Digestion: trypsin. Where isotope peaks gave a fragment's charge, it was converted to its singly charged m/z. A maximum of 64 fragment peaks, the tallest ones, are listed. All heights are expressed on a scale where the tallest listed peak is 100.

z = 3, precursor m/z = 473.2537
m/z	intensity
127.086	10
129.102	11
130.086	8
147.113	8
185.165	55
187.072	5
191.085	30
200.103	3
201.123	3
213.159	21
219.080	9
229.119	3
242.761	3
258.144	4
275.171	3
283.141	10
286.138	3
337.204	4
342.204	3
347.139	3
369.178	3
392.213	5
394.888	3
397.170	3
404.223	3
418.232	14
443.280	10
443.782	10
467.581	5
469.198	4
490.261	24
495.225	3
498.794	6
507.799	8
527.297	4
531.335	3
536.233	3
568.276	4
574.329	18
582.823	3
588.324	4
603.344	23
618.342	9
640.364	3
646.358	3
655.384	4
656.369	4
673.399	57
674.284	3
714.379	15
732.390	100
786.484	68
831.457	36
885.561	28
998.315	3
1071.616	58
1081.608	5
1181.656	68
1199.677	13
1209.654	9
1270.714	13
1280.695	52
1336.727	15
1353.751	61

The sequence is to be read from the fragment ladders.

The precursor at m/z 473.2537, charge 3+, has a neutral mass of 1416.739 Da.

Take water plus a proton (19.018) as the start and read the y series from the C-terminus:
y1 147.113: +128.095 = K
y? 418.232: +271.119 = tentatively D + R, order unknown
y? 574.329: +156.097 = R
y? 673.399: +99.070 = V
y? 786.484: +113.085 = L/I
y? 885.561: +99.077 = V
y? 1071.616: +186.055 = tentatively A + D, or E + G, order unknown
y? 1199.677: +128.061 = Q
y? 1270.714: +71.037 = A
Final y -> MH+: 147.03 = M(+15.99)

b ions: N-terminus first, starting mass one proton (1.007):
b2 219.080: +218.073 = tentatively A + M(+15.99), or M + S, order unknown
b3 347.139: +128.059 = Q

That gives M[+15.9949]AQ[186.055 Da]VLVR[271.119 Da]K; these steps do not settle the rest. L is written for L/I.

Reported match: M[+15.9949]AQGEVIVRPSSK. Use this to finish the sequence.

Gap 186.055 -> GE (186.064)
Gap 271.119 -> PSS (271.117)
Peptide mass: 1416.739 Da (calculated).

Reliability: 99%
Explained peaks:
147.113  y1 +K
418.232  y4 +PSS
574.329  y5 +R
673.399  y6 +V
337.204  y6²⁺
786.484  y7 +I
885.561  y8 +V
443.280  y8²⁺
507.799  y9²⁺ +E
1071.616  y10 +G
1199.677  y11 +Q
1270.714  y12 +A
219.080  b2 +M[+15.9949]A
347.139  b3 +Q
129.102  y1-H2O
130.086  y1-NH3
655.384  y6-H2O
656.369  y6-NH3
498.794  y9-H2O²⁺
1181.656  y11-H2O
283.141  b3-CH4SO
568.276  b6-CH4SO
191.085  a2
467.581  precursor-NH3³⁺
185.165  int(VI-CO)
187.072  int(GE)
200.103  int(AQ)
201.123  int(EV-CO)
213.159  int(VI)
229.119  int(EV)
286.138  int(GEV)
342.204  int(EVI)
443.782  y8²⁺ M+1